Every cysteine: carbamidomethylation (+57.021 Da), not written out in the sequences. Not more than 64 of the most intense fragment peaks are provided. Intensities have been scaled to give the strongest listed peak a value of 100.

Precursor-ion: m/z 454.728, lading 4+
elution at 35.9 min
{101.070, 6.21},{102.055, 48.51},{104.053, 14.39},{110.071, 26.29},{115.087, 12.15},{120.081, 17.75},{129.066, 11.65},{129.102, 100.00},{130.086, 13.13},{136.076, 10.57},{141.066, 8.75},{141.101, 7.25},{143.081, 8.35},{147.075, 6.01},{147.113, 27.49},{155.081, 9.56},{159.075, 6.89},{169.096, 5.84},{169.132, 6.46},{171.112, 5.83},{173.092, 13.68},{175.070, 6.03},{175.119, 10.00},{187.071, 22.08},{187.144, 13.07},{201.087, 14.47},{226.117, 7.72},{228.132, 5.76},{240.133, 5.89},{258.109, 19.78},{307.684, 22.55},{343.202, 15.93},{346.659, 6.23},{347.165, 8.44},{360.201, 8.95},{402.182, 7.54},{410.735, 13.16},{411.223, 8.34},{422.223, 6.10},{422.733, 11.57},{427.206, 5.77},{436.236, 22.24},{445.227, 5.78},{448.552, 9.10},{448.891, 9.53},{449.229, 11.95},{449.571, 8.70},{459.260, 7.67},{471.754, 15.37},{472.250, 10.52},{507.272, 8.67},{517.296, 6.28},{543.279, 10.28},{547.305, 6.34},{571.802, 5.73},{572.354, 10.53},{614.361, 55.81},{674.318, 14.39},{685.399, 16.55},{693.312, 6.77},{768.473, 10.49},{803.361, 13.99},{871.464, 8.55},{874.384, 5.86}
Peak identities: 147.113 = y1 +K; 614.361 = y6; 307.684 = y6^2+; 685.399 = y7 +A; 343.202 = y7^2+; 871.464 = y9 +GE; 436.236 = y9^2+; 471.754 = y10^2+ +A; 507.272 = y11^2+ +A; 201.087 = b2 +AE; 543.279 = b5 +KVD; 674.318 = b6 +M; 803.361 = b7 +E; 402.182 = b7^2+; 129.102 = y1-18; 130.086 = y1-17; 411.223 = b4-17; 173.092 = a2; 240.133 = int(APA); 258.109 = int(AGE); 102.055 = imm E; 104.053 = imm M
Peptide candidates:
#1 AEKVDMEAAGEAPANKGK: 99%
Molecular formula: C75H126N22O28S
Share of listed intensity explained: 55%
From protein: Small ribosomal subunit protein uS2 (rpsB, A0AB37MFR7)
Residues: 230-247
Protein's organism: Bacteroides intestinalis
Neutral mass: 1814.883 Da
Order taken from the database: A1-E2, K3-D5, G10-E11, P13-G17

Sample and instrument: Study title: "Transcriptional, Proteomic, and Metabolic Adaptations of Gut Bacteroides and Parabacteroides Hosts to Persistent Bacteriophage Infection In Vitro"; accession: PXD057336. Digestion protease: trypsin. The instrument in this experiment was Orbitrap Exploris 480; ions were fragmented by HCD.